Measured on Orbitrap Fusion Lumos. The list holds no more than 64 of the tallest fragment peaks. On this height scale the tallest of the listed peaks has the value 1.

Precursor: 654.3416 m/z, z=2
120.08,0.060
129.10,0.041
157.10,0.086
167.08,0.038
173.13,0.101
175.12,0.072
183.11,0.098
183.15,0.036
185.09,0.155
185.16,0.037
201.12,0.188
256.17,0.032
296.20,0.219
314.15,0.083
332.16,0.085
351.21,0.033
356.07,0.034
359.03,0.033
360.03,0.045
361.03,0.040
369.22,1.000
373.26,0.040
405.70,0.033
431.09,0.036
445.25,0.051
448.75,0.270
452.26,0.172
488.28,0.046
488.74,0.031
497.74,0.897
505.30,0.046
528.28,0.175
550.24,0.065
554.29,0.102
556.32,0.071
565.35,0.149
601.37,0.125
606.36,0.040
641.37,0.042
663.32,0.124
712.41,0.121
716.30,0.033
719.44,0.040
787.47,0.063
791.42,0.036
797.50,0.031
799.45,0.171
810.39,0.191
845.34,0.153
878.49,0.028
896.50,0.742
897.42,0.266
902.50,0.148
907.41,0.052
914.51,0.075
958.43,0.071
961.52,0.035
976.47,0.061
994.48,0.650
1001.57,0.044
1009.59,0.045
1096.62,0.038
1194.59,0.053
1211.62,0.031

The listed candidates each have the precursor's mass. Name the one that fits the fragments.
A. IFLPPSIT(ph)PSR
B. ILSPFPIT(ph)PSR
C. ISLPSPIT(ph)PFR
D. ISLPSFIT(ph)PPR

D = ISLPSFIT(ph)PPR. b and y ions that find a matching peak: 2 for A, 5 for B, 9 for C and 12 for D.

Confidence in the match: 0.99
Assigned peaks: 120.08 [immonium F], 157.10 [int. PS-CO], 167.08 [int. PS-H2O], 173.13 [a2], 175.12 [y1], 183.11 [b2-H2O], 185.09 [int. PS], 201.12 [b2], 296.20 [b3-H2O], 314.15 [int. PSF-H2O], 332.16 [int. PSF], 351.21 [y3-H2O], 369.22 [y3], 405.70 [y6²⁺], 445.25 [int. LPSF], 448.75 [y8-H3PO4²⁺], 452.26 [y4-H3PO4], 488.74 [y8-H2O²⁺], 497.74 [y8²⁺], 505.30 [y9-H3PO4²⁺], 550.24 [y4], 554.29 [y9²⁺], 565.35 [y5-H3PO4], 663.32 [y5], 712.41 [y6-H3PO4], 799.45 [y7-H3PO4], 810.39 [y6], 896.50 [y8-H3PO4], 897.42 [y7], 976.47 [y8-H2O], 994.48 [y8], 1009.59 [y9-H3PO4], 1096.62 [y10-H3PO4], 1194.59 [y10]